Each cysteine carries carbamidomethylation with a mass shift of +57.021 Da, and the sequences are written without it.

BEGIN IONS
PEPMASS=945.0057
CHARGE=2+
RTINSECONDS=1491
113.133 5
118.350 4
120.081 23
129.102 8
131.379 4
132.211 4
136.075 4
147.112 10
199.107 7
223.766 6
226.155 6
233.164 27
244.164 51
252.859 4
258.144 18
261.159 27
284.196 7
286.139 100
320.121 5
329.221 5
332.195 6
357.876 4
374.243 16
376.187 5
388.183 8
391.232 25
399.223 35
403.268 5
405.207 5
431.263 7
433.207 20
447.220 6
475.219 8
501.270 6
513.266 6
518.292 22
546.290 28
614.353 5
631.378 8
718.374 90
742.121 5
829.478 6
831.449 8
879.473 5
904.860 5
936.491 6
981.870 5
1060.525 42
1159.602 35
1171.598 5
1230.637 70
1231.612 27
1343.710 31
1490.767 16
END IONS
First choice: DGILFLAVDNLPTEFPK [very strong]
Modified residues: none
Theoretical neutral mass: 1887.9982 Da
Error: -0.7 ppm
Species: Dictyostelium discoideum
Annotated peaks:
mz,ion
286.14,b3
718.37,y6
1230.64,y11
244.16,y2
1060.53,y9
399.22,b4
1159.60,y10
1343.71,y12
546.29,b5
261.16,internal-LF
233.16,internal-LF-CO
391.23,y3
120.08,immonium F
518.29,a5
258.14,a3
1490.77,y13
374.24,internal-ILF
147.11,y1
129.10,y1-H2O
475.22,internal-PTEF
831.45,y7
284.20,internal-GIL
199.11,internal-PT
431.26,internal-GILF
226.16,y2-H2O
332.20,internal-FLA
936.49,precursor-NH3^2
829.48,b8

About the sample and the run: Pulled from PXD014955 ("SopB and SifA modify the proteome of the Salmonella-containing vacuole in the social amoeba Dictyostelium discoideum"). Species listed for the study: Dictyostelium discoideum and Salmonella enterica subsp. enterica serovar Typhimurium str. 14028S. Recorded for this sample: fraction: gel slice 3. Protease: trypsin. Instrument: Q Exactive; fragmentation: HCD.